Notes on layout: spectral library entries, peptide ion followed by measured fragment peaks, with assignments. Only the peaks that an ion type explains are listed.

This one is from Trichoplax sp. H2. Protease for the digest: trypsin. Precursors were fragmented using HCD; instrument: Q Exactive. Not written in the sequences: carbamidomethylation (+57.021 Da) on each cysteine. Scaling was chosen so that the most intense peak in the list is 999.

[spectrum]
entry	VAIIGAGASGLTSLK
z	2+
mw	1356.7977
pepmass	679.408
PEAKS
'129.102' '178' (y1-H2O)
'130.086' '122' (y1-NH3)
'143.118' '196' (a2)
'147.113' '147' (y1)
'171.113' '576' (b2)
'185.128' '39' (internal-AI)
'186.087' '36' (internal-GAG)
'197.128' '39' (internal-LT-H2O)
'199.180' '303' (internal-II-CO)
'201.123' '39' (internal-SL)
'215.139' '93' (internal-LT)
'227.176' '92' (internal-II)
'242.149' '131' (internal-IGA)
'260.197' '36' (y2)
'284.197' '766' (b3)
'299.171' '41' (internal-IGAG)
'347.227' '48' (y3)
'355.234' '35' (internal-AIIG)
'369.285' '90' (a4)
'397.280' '44' (b4)
'448.275' '93' (y4)
'618.383' '83' (y6)
'705.414' '107' (y7)
'833.468' '330' (y9)
'904.508' '182' (y10)
'961.530' '999' (y11)
'1074.616' '314' (y12)
Conf.: almost certain, 99%

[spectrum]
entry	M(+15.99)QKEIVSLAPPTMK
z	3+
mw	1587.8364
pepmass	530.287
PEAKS
'129.102' '686' (y1-H2O)
'130.086' '307' (y1-NH3)
'147.113' '435' (y1)
'276.102' '61' (b2)
'476.251' '200' (y4)
'533.237' '152' (b4)
'573.306' '999' (y5)
'644.344' '478' (y6)
'646.320' '229' (b5)
'844.444' '89' (y8)
Conf.: almost certain, 99%